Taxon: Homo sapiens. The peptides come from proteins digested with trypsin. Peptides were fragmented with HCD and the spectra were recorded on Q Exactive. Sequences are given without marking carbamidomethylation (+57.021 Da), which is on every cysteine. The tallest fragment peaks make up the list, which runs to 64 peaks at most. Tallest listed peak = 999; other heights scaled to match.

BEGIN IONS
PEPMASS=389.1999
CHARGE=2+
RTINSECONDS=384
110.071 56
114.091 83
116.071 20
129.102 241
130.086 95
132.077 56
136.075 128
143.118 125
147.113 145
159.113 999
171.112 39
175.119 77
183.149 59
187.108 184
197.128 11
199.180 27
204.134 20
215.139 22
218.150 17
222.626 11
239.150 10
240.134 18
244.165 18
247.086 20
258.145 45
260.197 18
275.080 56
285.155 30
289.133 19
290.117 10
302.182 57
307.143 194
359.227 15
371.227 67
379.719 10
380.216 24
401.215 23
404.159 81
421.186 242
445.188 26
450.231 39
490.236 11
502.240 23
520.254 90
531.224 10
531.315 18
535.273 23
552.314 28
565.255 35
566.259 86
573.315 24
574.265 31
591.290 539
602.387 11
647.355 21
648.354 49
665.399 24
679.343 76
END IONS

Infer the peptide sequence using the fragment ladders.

The precursor is at m/z 389.1999, its charge is 2+, and its neutral mass is 776.385 Da.

From the C-terminus, the y series, with water plus one proton (19.018) as its origin:
y1 147.113: +128.095 = K
y2 307.143: +160.030 = C(+57.02)
y3 421.186: +114.043 = N
y4 520.254: +99.068 = V
y5 591.290: +71.036 = A
Final y -> MH+: 186.10 = possibly S + V (order not shown)

b-ion ladder, read starting at the N-terminus, from a single proton (1.007):
b2 187.108: +186.101 = possibly S + V (order not shown)
b3 258.145: +71.037 = A

Putting the steps together: {186.101}AVNCK. This is not a full sequence.

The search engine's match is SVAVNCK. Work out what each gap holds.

186.101: SV, 186.100 by calculation
Calculated mass 776.385 Da; observed 776.385 Da.

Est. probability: 99%
Annotation: 147.113 = y1 | 307.143 = y2 | 421.186 = y3 | 520.254 = y4 | 591.290 = y5 | 187.108 = b2 | 258.145 = b3 | 129.102 = y1-H2O | 130.086 = y1-NH3 | 289.133 = y2-H2O | 290.117 = y2-NH3 | 404.159 = y3-NH3 | 502.240 = y4-H2O | 574.265 = y5-NH3 | 240.134 = b3-H2O | 159.113 = a2 | 143.118 = internal-VA-CO | 171.112 = internal-VA | 247.086 = internal-NC-CO | 275.080 = internal-NC | 285.155 = internal-AVN | 445.188 = internal-AVNC